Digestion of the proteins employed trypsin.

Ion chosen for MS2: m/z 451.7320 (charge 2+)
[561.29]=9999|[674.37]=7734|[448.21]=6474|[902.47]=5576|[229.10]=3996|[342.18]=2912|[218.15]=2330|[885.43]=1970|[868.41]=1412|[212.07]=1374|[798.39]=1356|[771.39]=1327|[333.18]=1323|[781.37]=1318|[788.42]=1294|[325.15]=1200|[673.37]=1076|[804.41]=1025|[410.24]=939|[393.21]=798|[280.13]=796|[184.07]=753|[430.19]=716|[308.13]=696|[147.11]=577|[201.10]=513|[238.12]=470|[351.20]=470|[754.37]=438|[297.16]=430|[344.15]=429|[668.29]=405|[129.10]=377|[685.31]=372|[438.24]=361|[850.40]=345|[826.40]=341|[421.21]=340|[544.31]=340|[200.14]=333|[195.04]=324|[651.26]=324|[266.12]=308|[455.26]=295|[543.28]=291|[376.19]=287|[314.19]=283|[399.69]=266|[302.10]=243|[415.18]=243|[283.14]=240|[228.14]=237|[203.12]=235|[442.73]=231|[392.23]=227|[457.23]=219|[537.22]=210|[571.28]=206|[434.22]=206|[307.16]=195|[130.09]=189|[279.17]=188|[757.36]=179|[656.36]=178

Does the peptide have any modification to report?
No reportable modification.

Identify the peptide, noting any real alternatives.
NNLIDDAK
Estimated confidence: 99%
Other contenders: nothing close

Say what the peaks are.
561.29: y(5)+, 674.37: y(6)+, 448.21: y(4)+, 902.47: p+, 229.10: b(2)+, 342.18: b(3)+, 218.15: y(2)+, 212.07: b(2)-NH3+, 771.39: y(7)-NH3+, 333.18: y(3)+, 788.42: y(7)+, 325.15: b(3)-NH3+, 430.19: y(4)-H2O+, 147.11: y(1)+, 201.10: a(2)+, 344.15: internal IDD, 668.29: b(6)-NH3+, 129.10: y(1)-H2O+, 685.31: b(6)+, 438.24: b(4)-NH3+, 200.14: y(2)-H2O+, 455.26: b(4)+, 543.28: y(5)-H2O+, 314.19: a(3)+, 302.10: internal DDA, 415.18: internal IDDA, 228.14: internal NL, 442.73: p-H2O++, 457.23: internal LIDD, 656.36: y(6)-H2O+

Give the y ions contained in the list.
y1, y2, y3, y4, y5, y6 and y7.